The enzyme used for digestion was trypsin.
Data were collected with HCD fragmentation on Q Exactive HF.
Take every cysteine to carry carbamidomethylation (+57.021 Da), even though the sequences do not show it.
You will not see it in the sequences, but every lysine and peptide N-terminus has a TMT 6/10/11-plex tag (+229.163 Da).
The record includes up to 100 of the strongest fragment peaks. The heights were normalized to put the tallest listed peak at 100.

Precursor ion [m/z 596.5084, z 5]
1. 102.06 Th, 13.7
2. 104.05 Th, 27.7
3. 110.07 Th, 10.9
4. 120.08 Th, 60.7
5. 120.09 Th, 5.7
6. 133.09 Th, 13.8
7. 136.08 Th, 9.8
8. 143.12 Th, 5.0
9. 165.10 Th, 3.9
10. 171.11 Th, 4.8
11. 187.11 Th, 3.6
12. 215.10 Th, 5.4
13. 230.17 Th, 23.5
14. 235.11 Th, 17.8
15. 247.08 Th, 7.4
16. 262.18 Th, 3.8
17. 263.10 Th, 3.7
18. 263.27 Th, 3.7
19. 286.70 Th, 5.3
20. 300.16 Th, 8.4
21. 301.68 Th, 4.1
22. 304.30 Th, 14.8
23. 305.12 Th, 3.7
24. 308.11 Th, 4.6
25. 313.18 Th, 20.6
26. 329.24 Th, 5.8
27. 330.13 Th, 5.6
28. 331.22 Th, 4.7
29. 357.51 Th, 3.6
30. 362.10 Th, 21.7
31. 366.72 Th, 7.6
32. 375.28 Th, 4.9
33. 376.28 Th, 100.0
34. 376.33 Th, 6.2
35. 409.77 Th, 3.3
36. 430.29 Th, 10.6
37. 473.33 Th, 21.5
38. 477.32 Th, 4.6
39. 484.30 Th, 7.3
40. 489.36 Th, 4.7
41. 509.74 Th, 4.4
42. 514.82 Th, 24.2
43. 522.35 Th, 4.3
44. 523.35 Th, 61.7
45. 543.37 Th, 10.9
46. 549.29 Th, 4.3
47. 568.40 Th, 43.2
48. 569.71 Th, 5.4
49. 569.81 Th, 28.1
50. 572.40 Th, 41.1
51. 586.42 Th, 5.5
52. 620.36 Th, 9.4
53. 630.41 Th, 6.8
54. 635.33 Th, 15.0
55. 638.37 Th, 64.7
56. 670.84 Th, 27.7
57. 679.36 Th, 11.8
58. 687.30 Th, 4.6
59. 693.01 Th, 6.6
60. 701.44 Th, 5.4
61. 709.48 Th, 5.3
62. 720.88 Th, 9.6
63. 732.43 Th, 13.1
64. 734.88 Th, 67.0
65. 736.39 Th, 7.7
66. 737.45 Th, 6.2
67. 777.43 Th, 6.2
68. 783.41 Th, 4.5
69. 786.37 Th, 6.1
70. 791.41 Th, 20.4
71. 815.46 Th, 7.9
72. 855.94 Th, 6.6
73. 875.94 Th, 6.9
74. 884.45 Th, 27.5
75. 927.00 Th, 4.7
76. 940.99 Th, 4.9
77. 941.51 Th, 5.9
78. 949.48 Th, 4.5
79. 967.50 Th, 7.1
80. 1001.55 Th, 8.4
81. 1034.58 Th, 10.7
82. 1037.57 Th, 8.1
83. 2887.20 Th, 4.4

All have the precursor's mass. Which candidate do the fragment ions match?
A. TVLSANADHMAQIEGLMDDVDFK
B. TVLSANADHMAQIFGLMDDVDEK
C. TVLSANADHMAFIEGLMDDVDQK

A
Matched b and y fragment ions: 19 for A, 13 for B and 10 for C.

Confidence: almost certain
Ion assignments: y1 376.28, y2 523.35, y2++ 262.18, y3 638.37, y6 967.50, b1 331.22, b2 430.29, b3 543.37, b4 630.41, b5 701.44, b8 1001.55, b9++ 569.81, b10++ 635.33, b11++ 670.84, b12++ 734.88, b13++ 791.41, b14++ 855.94, b15++ 884.45, b16++ 940.99, y3-H2O 620.36, y6-H2O 949.48, b15-NH3++ 875.94, internal GL-CO 143.12, internal GL 171.11, internal DV-CO 187.11, internal DV 215.10, internal DF-CO 235.11, internal MD 247.08, internal DF 263.10, internal IEG 300.16, internal DDV 330.13, internal MDD 362.10, E immonium 102.06, M immonium 104.05, H immonium 110.07, F immonium 120.08, whole tag 230.17